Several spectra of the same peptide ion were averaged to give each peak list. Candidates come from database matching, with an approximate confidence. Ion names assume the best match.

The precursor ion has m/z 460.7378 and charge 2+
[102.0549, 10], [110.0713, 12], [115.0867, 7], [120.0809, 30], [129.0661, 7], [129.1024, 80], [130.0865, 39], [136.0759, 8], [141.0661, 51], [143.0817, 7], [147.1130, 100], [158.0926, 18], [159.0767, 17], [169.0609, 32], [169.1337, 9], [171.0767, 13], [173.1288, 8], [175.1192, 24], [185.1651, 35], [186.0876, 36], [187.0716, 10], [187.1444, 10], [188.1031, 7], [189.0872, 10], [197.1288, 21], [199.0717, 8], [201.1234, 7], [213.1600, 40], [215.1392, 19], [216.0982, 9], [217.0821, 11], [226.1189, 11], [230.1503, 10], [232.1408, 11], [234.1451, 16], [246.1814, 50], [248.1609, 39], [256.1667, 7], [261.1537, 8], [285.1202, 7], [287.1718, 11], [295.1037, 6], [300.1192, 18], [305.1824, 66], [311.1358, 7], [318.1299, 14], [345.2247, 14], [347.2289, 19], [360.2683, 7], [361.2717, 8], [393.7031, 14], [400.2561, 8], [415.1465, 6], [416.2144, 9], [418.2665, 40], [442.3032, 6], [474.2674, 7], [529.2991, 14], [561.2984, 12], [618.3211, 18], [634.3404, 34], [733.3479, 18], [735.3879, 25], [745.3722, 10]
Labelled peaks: 147.11 = y1; 129.10 = y1-H2O; 305.18 = y3; 418.27 = y4; 248.16 = y2; 130.09 = y1-NH3; 186.09 = b2; 634.34 = y6; 169.06 = b2-NH3; 735.39 = y7; 300.12 = internal-TSE-H2O; 158.09 = a2; 529.30 = y5-H2O; 318.13 = internal-TSE; 287.17 = y3-H2O; 102.05 = E immonium; 230.15 = y2-H2O; 416.21 = y8-H2O++; 400.26 = y4-H2O; 201.12 = y4-NH3++
Peptide call: ANTSEIGTK
Confidence: 99%
Other possibilities: none close
Molecular formula: C37H65N11O16
Intensity explained: 49%
From protein: Catecholate siderophore receptor Fiu (fiu, P75780)
Position in protein: 566-574
Taxon: Escherichia coli

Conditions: Sample source (organism): Escherichia coli. The method of fragmentation was HCD.